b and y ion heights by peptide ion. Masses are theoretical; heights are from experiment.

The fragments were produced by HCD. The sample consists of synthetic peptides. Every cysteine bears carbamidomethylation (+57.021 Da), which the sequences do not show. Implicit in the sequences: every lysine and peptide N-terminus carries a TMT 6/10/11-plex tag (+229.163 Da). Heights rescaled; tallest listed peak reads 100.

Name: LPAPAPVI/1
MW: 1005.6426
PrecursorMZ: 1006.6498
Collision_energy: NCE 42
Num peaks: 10
231.170 11 y(2)
328.223 38 y(3)
343.254 100 b(1)
399.260 5 y(4)
440.307 28 b(2)
496.313 4 y(5)
511.344 29 b(3)
567.350 1 y(6)
608.397 2 b(4)
679.434 3 b(5)

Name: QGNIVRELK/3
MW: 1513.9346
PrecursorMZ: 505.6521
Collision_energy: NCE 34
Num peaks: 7
376.276 75 y(1)
449.277 25 b(6)++
489.360 75 y(2)
529.293 100 b(3)
579.364 75 y(8)++
618.402 50 y(3)
642.377 75 b(4)

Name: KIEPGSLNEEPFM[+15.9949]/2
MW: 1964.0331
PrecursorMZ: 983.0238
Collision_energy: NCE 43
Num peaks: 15
166.053 91 y(1)
313.122 100 y(2)
410.174 40 y(3)
535.834 30 b(6)++
587.428 78 b(1)
592.376 10 b(7)++
649.398 14 b(8)++
700.512 19 b(2)
713.919 4 b(9)++
829.555 31 b(3)
926.608 2 b(4)
983.629 4 b(5)
1070.661 6 b(6)
1183.745 2 b(7)
1297.788 3 b(8)